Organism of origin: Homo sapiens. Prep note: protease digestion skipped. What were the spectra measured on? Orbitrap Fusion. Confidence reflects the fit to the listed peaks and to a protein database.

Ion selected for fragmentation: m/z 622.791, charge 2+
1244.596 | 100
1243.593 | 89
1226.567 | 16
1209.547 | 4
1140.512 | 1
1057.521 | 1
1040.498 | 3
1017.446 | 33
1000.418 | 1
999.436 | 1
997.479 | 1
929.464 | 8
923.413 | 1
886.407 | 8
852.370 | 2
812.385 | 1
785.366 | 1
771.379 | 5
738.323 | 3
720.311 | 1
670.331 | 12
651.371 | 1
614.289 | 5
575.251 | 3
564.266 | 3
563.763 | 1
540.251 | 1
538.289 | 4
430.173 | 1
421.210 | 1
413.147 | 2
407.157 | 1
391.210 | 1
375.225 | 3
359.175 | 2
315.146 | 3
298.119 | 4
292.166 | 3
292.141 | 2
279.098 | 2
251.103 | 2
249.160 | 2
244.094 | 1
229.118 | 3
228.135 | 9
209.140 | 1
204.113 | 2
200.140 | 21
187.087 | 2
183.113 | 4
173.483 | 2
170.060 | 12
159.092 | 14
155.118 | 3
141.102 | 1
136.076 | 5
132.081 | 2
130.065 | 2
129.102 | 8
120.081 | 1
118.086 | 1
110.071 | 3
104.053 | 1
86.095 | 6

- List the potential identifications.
  NIMDTPGHVNF 0.99

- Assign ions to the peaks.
  86.095: imm(L/I)
104.053: imm(M)
110.071: imm(H)
120.081: imm(F)
200.140: a2
228.135: b2
292.141: internal PGH
359.175: b3
391.210: internal PGHV
540.251: b10++
575.251: b5
670.331: y6
771.379: y7
886.407: y8
999.436: y9-H2O
1000.418: y9-NH3
1017.446: y9
Apparently also in the isolation window: WQDYIYKEV [z=2] - y1 118.086, b2 315.146, y3 375.225, b3 430.173, y4 538.289, y5 651.371, y7 929.464, b7 997.479, y8 1057.521